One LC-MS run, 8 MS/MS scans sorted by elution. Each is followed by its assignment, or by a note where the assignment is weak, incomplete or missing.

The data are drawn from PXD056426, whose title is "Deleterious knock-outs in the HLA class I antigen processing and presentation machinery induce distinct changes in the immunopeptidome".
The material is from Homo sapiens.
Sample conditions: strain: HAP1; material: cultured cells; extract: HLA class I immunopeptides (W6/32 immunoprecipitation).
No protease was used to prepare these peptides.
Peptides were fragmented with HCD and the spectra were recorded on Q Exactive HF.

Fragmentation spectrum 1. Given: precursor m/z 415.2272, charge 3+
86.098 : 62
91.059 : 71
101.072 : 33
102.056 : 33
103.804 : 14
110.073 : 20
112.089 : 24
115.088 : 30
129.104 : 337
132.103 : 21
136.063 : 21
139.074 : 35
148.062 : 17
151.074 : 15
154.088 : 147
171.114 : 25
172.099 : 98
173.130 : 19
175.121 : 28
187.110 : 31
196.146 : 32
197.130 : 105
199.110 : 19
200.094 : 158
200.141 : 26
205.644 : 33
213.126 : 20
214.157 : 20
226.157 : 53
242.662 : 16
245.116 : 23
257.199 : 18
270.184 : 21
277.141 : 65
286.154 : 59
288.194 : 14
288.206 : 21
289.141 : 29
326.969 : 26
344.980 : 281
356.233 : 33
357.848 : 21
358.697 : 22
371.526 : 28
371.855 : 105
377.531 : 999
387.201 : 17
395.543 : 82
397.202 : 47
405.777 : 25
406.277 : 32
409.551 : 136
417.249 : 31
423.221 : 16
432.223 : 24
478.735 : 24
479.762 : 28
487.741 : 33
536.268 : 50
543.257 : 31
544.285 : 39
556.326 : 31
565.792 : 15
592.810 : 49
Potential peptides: {"REEQQRERL": 0.90}
Mods: none | Order taken from the database: E3-Q4, Q5-R6
Assignments: immonium L/I = 86.10; immonium Q = 101.07; immonium E = 102.06; immonium R-17 = 112.09; y1 = 132.10; b2 = 286.15; y2 = 288.21; a3 = 387.20; parent-17^3+ = 409.55; y3 = 417.25; b7^2+ = 478.74; y7^2+ = 479.76; b4 = 543.26; y8^2+ = 544.29; y4-17 = 556.33

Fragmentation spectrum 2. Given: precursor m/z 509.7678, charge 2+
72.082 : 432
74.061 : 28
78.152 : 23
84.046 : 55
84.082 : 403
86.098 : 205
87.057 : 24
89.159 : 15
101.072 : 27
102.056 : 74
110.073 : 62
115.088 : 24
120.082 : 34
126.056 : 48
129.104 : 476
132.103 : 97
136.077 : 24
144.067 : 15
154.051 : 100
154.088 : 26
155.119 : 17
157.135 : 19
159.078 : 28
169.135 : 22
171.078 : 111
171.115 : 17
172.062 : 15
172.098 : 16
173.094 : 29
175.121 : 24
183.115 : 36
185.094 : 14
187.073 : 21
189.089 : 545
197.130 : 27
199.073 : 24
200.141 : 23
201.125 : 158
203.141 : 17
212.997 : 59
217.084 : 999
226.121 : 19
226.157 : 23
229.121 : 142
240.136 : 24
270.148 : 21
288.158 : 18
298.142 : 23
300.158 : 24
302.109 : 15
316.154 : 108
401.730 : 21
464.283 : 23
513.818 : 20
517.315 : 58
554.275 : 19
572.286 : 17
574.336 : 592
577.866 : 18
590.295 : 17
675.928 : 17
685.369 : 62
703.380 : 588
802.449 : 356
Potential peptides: {"SEVEGGRTAL": 0.99}
Mods: none | Order taken from the database: S1-E2, G6-T8
Assignments: immonium V = 72.08; immonium T = 74.06; immonium E-18 = 84.05; immonium L/I = 86.10; immonium E = 102.06; y1 = 132.10; int. EG-28 = 159.08; int. TA = 173.09; int. EG = 187.07; a2 = 189.09; b2-18 = 199.07; int. EV-28 = 201.13; y2 = 203.14; b2 = 217.08; int. EV = 229.12; a3 = 288.16; b3-18 = 298.14; b3 = 316.15; y8^2+ = 401.73; y5 = 517.32; y6 = 574.34; y7-18 = 685.37; y7 = 703.38; y8 = 802.45

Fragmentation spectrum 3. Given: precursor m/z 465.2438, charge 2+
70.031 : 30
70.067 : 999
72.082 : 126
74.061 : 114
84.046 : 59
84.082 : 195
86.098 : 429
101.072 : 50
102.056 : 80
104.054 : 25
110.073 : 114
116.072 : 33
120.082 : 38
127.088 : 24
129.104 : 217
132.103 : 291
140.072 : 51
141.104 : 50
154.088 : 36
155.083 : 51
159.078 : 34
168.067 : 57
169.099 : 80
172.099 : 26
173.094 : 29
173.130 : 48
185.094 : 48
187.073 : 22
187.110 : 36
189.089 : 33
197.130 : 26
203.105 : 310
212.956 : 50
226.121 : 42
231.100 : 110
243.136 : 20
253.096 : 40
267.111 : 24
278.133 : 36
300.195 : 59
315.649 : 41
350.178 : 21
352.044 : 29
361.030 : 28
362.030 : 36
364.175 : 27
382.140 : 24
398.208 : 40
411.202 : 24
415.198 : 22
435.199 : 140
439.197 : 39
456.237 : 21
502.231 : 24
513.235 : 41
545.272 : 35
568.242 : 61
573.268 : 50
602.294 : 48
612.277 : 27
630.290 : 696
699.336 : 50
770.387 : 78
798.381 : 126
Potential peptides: {"SEERAGAPL": 0.35, "SEERAGPAL": 0.25, "TASQNGAPAL": 0.05}
Assignments (first sequence): immonium P = 70.07; immonium E-18 = 84.05; immonium L/I = 86.10; immonium E = 102.06; y1 = 132.10; int. AP-28 = 141.10; int. AP = 169.10; a2 = 189.09; int. GAP = 226.12; b5-18^2+ = 278.13; y3 = 300.20; b6^2+ = 315.65; int. EER = 415.20; parent-18^2+ = 456.24; b4 = 502.23; a5 = 545.27; b5 = 573.27; a6 = 602.29; b6-18 = 612.28; b6 = 630.29; a8 = 770.39; b8 = 798.38

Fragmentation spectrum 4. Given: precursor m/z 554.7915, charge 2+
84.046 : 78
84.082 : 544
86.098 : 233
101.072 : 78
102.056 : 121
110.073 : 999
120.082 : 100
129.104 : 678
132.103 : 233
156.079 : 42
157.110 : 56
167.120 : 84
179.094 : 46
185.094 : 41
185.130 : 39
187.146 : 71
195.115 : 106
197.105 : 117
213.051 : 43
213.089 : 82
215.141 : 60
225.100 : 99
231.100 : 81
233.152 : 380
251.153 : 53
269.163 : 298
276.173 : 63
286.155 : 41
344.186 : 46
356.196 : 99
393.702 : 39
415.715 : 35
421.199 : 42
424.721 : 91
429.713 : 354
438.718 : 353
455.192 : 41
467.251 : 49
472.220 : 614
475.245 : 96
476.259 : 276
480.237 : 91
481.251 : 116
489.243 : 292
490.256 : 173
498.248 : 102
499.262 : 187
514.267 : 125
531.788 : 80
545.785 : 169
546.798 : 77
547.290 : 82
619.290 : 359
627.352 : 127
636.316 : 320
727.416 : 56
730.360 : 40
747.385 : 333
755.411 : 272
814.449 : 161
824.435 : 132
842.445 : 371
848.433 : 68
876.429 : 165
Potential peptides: {"READFKETL": 0.99}
Mods: none | Order taken from the database: R1-E2, A3-D4
Assignments: immonium E-18 = 84.05; immonium K-17 = 84.08; immonium L/I = 86.10; immonium E = 102.06; immonium F = 120.08; y1 = 132.10; y2-18 = 215.14; y2 = 233.15; b2 = 286.16; y3-18 = 344.19; b7-18^2+ = 429.71; b7^2+ = 438.72; b4-17 = 455.19; b4 = 472.22; b8-18^2+ = 480.24; b8^2+ = 489.24; parent-18^2+ = 545.79; b5 = 619.29; b6-17 = 730.36; b6 = 747.39; a7 = 848.43; b7 = 876.43

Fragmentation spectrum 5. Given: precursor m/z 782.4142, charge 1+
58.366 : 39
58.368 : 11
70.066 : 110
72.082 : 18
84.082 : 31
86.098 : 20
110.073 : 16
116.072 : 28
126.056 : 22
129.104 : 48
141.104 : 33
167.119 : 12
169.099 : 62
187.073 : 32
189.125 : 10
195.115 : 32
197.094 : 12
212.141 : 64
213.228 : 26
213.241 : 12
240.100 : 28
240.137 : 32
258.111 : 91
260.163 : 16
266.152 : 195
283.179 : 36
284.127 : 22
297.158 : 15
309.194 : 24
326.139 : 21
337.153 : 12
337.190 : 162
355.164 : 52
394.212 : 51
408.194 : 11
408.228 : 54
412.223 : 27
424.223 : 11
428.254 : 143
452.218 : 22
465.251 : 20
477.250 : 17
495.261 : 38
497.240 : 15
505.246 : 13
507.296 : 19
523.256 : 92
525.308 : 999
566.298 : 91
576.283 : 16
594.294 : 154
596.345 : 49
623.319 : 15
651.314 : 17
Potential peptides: {"GEAPPAAGL": 0.99}
Mods: none | Order taken from the database: G1-E2
Assignments: immonium P = 70.07; immonium L/I = 86.10; int. AP-28 = 141.10; int. PP-28 = 167.12; int. AP = 169.10; b2 = 187.07; y2 = 189.13; int. PP = 195.12; int. PAA = 240.14; b3 = 258.11; y3 = 260.16; int. APP = 266.15; int. PAAG = 297.16; b4-18 = 337.15; int. APPA = 337.19; b4 = 355.16; int. PPAAG = 394.21; a5 = 424.22; y5 = 428.25; b5 = 452.22; a6 = 495.26; b6-18 = 505.25; b6 = 523.26; y6 = 525.31; a7 = 566.30; b7-18 = 576.28; b7 = 594.29; y7 = 596.35; a8 = 623.32; b8 = 651.31

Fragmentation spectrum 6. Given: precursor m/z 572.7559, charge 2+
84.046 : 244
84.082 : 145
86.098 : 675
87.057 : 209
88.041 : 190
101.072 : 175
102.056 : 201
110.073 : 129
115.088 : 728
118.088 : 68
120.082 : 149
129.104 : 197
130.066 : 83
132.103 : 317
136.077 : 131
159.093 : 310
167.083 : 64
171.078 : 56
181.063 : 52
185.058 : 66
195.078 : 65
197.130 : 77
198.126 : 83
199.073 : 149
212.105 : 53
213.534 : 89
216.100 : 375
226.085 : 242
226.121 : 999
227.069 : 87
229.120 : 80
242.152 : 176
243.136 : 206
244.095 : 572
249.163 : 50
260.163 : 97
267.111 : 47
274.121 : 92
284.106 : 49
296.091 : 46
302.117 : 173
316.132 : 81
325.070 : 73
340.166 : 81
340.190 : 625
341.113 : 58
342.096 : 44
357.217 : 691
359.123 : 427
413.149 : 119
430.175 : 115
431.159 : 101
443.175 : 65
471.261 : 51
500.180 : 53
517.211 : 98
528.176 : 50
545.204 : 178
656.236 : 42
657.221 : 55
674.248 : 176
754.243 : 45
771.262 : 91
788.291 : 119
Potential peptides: {"NEDWENPQL": 0.99}
Mods: none | Order taken from the database: N1-E2
Assignments: immonium E-18 = 84.05; immonium L/I = 86.10; a1 = 87.06; immonium D = 88.04; immonium Q = 101.07; immonium E = 102.06; y1 = 132.10; immonium W = 159.09; int. PQ-28 = 198.13; int. NP = 212.11; a2 = 216.10; b2-18 = 226.09; int. PQ = 226.12; b2-17 = 227.07; y2-18 = 242.15; y2-17 = 243.14; b2 = 244.10; y2 = 260.16; int. DW-28 = 274.12; int. DW = 302.12; int. WE = 316.13; int. NPQ = 340.17; y3-17 = 340.19; b3-18 = 341.11; b3-17 = 342.10; y3 = 357.22; b3 = 359.12; int. EDW-18 = 413.15; int. WEN = 430.18; int. EDW = 431.16; y4 = 471.26; a4 = 517.21; b4-17 = 528.18; b4 = 545.20; b5-18 = 656.24; b5-17 = 657.22; b5 = 674.25; b6-17 = 771.26; b6 = 788.29

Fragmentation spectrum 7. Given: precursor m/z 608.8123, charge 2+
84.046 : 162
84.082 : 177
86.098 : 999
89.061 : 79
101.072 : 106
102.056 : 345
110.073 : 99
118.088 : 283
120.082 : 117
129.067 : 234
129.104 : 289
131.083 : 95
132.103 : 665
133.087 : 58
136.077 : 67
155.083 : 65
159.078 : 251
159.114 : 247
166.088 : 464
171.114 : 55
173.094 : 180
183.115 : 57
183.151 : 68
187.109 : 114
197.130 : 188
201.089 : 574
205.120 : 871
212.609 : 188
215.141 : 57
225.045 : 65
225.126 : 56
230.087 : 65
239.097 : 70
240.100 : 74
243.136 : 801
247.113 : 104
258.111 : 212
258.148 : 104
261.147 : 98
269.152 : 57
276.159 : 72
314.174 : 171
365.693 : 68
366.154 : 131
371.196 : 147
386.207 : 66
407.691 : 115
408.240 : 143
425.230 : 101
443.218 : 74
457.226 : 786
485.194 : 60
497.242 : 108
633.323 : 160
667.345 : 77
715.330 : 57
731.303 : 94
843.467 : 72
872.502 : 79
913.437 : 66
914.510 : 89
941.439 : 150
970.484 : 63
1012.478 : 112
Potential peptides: {"AELEQSGLGAEL": 0.99}
Mods: none | Order taken from the database: A1-E2, Q5-G7, L8-A10
Assignments: immonium E-18 = 84.05; immonium L/I = 86.10; immonium Q = 101.07; immonium E = 102.06; y1 = 132.10; a2 = 173.09; b2 = 201.09; int. GAE-18 = 240.10; y2-18 = 243.14; int. GAE = 258.11; int. SGL = 258.15; y2 = 261.15; b3 = 314.17; y4-18 = 371.20; int. QSGL = 386.21; b4 = 443.22; b7 = 715.33

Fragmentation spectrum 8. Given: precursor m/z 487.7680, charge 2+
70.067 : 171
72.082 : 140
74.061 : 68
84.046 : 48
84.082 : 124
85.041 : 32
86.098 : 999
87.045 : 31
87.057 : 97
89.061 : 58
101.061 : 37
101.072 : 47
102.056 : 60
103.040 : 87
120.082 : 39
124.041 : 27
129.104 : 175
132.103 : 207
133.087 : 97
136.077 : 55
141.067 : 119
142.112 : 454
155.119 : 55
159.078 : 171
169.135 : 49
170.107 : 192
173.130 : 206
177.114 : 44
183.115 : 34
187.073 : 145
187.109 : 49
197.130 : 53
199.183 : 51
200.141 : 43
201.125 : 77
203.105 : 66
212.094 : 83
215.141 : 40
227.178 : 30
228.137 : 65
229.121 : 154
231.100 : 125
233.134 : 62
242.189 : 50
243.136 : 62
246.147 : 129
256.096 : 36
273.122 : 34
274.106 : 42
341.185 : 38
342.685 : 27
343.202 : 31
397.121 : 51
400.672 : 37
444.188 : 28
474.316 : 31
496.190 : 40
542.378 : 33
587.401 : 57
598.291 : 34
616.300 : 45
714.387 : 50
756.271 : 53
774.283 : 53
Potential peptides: {"TEITNGINL": 0.99}
Mods: none | Order taken from the database: T1-E2, I3-G6
Assignments: a1 = 74.06; immonium E-18 = 84.05; immonium L/I = 86.10; immonium N = 87.06; immonium E = 102.06; y1 = 132.10; a2 = 203.11; y2-18 = 228.14; y2-17 = 229.12; b2 = 231.10; y2 = 246.15; int. TNG = 273.12; b6-18 = 598.29; b6 = 616.30